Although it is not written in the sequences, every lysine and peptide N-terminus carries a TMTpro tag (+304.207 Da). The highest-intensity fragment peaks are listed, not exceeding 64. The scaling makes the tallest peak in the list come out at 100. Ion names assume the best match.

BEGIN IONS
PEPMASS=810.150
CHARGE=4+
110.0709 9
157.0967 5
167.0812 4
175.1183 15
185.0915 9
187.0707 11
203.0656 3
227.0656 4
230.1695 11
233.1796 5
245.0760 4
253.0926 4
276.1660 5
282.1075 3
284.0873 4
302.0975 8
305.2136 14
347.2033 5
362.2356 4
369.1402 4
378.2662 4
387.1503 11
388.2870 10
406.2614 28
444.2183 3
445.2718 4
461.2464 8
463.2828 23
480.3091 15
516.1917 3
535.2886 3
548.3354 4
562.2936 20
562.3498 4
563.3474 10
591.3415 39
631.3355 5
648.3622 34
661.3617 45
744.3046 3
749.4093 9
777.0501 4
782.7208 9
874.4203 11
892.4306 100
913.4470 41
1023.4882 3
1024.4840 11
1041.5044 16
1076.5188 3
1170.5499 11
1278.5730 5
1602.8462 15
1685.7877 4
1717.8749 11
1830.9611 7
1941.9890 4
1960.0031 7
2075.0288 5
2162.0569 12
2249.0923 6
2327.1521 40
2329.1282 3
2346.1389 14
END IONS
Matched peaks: 110.0709 [immonium H], 157.0967 [internal PS-CO], 167.0812 [internal PS-H2O], 175.1183 [y1], 185.0915 [internal PS], 187.0707 [internal GE], 203.0656 [internal SD], 227.0656 [internal ED-H2O], 245.0760 [internal ED], 253.0926 [internal HD], 276.1660 [y2], 284.0873 [internal GED-H2O], 302.0975 [internal GED], 305.2136 [cleaved tag], 347.2033 [y3], 378.2662 [a1], 387.1503 [internal DPSS], 406.2614 [b1], 444.2183 [y4-NH3], 445.2718 [b2-H2O], 461.2464 [y4], 463.2828 [b2], 516.1917 [internal PSSDE], 548.3354 [internal DK], 562.2936 [y5], 562.3498 [internal KE], 563.3474 [a3], 591.3415 [b3], 631.3355 [b4-NH3], 648.3622 [b4], 661.3617 [y6], 782.7208 [y18³⁺], 874.4203 [b6-H2O], 892.4306 [b6], 913.4470 [y8], 1023.4882 [y9-H2O], 1024.4840 [y9-NH3], 1041.5044 [y9], 1076.5188 [b8], 1170.5499 [y10], 1278.5730 [b10], 1602.8462 [y11], 1717.8749 [y12], 1830.9611 [y13], 1941.9890 [y14-H2O], 1960.0031 [y14], 2075.0288 [y15], 2162.0569 [y16], 2249.0923 [y17], 2329.1282 [y18-NH3], 2346.1389 [y18]
Sequence: TGQGEDPSSDELDKEQHDVTNATR, 0.99
PTMs: only the fixed ones
Molecular formula: C120[13C]14H215N35[15N]4O53
Calculated mass: 3236.5679 Da
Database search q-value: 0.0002
Taxon: Mus musculus
Order not fixed by the main ion series: E5-D6, H17-D18

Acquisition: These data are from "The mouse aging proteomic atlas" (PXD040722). Biological source: Mus musculus. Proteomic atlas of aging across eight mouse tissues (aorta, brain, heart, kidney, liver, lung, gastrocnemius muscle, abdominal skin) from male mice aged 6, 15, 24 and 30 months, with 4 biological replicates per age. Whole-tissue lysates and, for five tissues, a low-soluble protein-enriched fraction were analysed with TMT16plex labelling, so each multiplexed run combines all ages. Experimental condition: strain: C57BL/6J; genotype: wild type; mixed in run: ages 6, 15, 24 and 30 months. Enzymatic digestion was performed using trypsin. The spectra were recorded on Orbitrap Fusion Lumos.